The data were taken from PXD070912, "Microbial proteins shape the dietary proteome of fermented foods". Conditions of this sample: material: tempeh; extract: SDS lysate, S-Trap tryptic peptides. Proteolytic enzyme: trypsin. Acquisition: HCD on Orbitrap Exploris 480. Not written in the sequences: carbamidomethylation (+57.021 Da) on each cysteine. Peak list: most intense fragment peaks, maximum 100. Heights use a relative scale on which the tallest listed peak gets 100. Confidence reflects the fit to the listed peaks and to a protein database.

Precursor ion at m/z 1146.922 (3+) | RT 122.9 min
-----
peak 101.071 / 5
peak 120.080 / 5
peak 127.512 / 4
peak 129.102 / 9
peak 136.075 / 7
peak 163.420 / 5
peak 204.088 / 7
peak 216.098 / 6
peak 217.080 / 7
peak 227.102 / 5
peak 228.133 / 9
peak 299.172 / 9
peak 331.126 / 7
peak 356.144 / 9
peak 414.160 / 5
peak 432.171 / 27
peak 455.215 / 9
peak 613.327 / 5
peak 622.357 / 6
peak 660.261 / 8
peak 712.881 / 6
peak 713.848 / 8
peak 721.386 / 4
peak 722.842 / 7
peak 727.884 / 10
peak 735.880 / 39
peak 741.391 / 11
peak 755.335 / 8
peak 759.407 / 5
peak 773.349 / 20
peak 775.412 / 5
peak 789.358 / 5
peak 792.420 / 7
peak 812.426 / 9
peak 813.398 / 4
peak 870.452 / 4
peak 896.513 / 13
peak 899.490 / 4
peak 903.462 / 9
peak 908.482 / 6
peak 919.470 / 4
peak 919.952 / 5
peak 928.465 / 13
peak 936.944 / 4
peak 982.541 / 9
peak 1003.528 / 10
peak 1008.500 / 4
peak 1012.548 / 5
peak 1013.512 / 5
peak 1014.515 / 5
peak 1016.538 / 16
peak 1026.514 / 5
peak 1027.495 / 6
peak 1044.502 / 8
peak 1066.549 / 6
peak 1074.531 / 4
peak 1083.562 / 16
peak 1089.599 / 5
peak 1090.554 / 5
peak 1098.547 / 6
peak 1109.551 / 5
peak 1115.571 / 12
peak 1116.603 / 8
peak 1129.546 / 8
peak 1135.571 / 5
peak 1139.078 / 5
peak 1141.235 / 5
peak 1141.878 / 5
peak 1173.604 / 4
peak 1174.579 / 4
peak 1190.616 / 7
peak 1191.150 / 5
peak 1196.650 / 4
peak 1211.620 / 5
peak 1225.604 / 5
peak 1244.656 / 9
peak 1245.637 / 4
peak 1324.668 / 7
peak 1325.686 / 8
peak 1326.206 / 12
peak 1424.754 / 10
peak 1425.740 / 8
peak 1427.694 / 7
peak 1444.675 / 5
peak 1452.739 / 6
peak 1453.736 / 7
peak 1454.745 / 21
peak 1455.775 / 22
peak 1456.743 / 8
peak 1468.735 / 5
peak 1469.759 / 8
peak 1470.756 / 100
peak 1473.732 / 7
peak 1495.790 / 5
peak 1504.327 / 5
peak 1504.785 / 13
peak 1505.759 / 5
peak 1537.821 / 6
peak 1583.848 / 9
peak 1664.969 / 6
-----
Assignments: 622.357 -> y5; 775.412 -> y6; 903.462 -> y7; 1016.538 -> y8; 1244.656 -> y10; 1470.756 -> y12; 735.880 -> y12²⁺; 1583.848 -> y13; 792.420 -> y13²⁺; 1455.775 -> y27²⁺; 1504.327 -> y28²⁺; 216.098 -> b2; 331.126 -> b3; 432.171 -> b4; 660.261 -> b6; 773.349 -> b7; 1044.502 -> b10; 1444.675 -> b15; 129.102 -> y1-H2O; 1452.739 -> y12-H2O; 1453.736 -> y12-NH3; 1089.599 -> y19-H2O²⁺; 1495.790 -> y28-NH3²⁺; 414.160 -> b4-H2O; 755.335 -> b7-H2O; 1027.495 -> b10-NH3; 1225.604 -> b13-H2O; 1141.235 -> parent-NH3³⁺; 217.080 -> int(DT); 227.102 -> int(PE); 228.133 -> int(LN); 299.172 -> int(LNA); 356.144 -> int(PEE); 455.215 -> int(PEEV); 101.071 -> immonium Q; 120.080 -> immonium F
Sequence: TNDTPMIGTLAGANSLLNALPEEVIQH[Oxidation]TFNLK
Confidence: 0.40
Not ruled out: something unlisted (0.60)
Measured neutral mass: 3437.744 Da